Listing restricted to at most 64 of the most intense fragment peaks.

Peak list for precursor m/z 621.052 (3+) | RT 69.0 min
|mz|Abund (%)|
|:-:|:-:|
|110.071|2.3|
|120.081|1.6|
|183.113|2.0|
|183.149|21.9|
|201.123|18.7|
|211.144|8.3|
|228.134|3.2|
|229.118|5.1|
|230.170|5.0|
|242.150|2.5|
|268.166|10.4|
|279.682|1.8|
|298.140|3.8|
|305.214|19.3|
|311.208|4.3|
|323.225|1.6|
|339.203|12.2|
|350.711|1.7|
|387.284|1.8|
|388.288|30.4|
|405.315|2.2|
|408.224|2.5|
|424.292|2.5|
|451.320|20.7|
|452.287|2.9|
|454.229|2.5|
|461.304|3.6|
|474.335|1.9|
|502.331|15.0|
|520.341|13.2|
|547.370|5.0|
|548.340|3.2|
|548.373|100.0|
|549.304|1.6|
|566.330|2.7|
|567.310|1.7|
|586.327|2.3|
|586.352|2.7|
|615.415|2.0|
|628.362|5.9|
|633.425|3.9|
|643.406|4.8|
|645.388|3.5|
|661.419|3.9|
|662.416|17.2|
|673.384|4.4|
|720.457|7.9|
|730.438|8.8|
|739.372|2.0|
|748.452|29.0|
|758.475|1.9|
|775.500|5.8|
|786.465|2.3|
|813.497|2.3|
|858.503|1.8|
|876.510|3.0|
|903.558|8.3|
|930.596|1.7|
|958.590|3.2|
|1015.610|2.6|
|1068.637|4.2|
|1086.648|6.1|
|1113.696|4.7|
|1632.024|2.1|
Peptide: DLSK(+304.21)PIGALNPK(+304.21)
How sure: high, 99%
Other contenders: nothing close
Modified residues: a TMTpro tag on K4 and a TMTpro tag on K12 | Monoisotopic mass: 1860.1330 Da | Matched intensity: 76% | Cleavages seen: 8 of 11 | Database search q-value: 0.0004 | Precursor neutral mass: 1860.134 Da | Residues the ladder does not order: D1-L2, S3-K4, P5-I6
Labelled peaks:
183.149: internal PI-CO
201.123: a_2
211.144: internal PI
228.134: internal LN
229.118: b_2
242.150: internal IGA
268.166: internal PIG
298.140: b_3-H2O
305.214: intact tag
339.203: internal PIGA
451.320: y_1
452.287: y_6++
502.331: internal SK(+304.21)-H2O
520.341: internal SK(+304.21)
548.373: y_2
566.330: internal PIGALN
615.415: internal LSK(+304.21)-H2O
633.425: internal LSK(+304.21)
645.388: y_3-NH3
662.416: y_3
720.457: a_4
730.438: b_4-H2O
748.452: b_4
758.475: y_4-NH3
775.500: y_4
903.558: y_6
930.596: a_6
958.590: b_6
1015.610: b_7
1068.637: b_8-H2O
1086.648: b_8
1113.696: y_8

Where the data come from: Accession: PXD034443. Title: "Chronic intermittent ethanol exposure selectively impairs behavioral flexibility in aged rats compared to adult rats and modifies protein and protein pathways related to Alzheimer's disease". Organism(s): Rattus norvegicus. Experimental condition: material: hippocampus; time: young adult (8 weeks old at start); tmt mix: ethanol gavage and water gavage rats; fraction: 8. The proteins were cleaved with trypsin. Analysis was carried out on Q Exactive HF.